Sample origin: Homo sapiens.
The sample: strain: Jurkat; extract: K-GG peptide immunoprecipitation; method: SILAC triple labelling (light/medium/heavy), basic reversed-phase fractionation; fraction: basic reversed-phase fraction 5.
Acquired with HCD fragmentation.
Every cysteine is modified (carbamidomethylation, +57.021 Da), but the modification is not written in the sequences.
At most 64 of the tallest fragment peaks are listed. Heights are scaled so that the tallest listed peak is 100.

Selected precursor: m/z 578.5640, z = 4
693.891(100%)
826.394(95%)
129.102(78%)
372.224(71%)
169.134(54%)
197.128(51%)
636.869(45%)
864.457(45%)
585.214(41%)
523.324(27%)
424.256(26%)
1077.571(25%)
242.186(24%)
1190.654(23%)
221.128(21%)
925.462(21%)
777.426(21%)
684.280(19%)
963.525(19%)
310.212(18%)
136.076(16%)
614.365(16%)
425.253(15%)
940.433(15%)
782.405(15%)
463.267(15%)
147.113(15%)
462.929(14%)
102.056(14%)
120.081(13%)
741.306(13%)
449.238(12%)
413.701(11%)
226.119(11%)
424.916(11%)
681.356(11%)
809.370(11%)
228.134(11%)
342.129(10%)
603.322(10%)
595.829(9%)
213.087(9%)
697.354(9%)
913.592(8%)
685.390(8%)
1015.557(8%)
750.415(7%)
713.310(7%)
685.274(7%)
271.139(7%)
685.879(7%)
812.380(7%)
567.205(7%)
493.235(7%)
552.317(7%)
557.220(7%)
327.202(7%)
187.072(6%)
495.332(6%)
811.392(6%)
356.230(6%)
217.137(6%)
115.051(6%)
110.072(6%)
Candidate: LKPDEGGEVPVLN[Deamidated]VSYKPQKI
ID confidence: uncertain
Alternative assignments: LKPDEGGEVPVLNVSYKPQ[Deamidated]KI [outside chance]
Same sequence; the site is what is uncertain.
Source protein: ATP-binding cassette sub-family E member 1 (ABCE1, P61221)
Taxon: Homo sapiens
Precursor neutral mass: 2310.227 Da
Peak assignments for the leading candidate: 102.056 is imm(E), 136.076 is imm(Y), 242.186 is b2, 310.212 is internal-PVL, 342.129 is internal-PDE, 413.701 is b8++, 585.214 is internal-PDEGGE, 636.869 is y11-NH3++, 685.390 is y12-NH3++, 697.354 is b7, 809.370 is b8-NH3, 826.394 is b8, 925.462 is b9